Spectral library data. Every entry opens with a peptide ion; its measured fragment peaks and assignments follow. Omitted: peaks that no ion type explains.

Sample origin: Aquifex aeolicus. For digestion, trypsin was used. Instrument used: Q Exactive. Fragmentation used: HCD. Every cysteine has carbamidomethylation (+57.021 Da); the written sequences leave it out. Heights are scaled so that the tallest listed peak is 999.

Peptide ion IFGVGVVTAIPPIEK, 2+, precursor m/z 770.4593
<pre>
Masse 215.139 Int. 63 internal IE-CO
Masse 233.165 Int. 171 a2
Masse 243.133 Int. 44 internal IE
Masse 261.159 Int. 116 b2
Masse 308.195 Int. 43 internal IPP
Masse 313.186 Int. 48 internal GVGV
Masse 318.181 Int. 248 b3
Masse 361.187 Int. 50 internal FGVG
Masse 437.240 Int. 50 internal PPIE
Masse 486.292 Int. 61 y4
Masse 565.337 Int. 53 y5-H2O
Masse 573.341 Int. 41 b6
Masse 583.344 Int. 999 y5
Masse 696.429 Int. 82 y6
Masse 767.465 Int. 51 y7
Masse 868.514 Int. 184 y8
Masse 1123.670 Int. 145 y11
Masse 1279.766 Int. 41 y13
</pre>
Est. probability: 0.99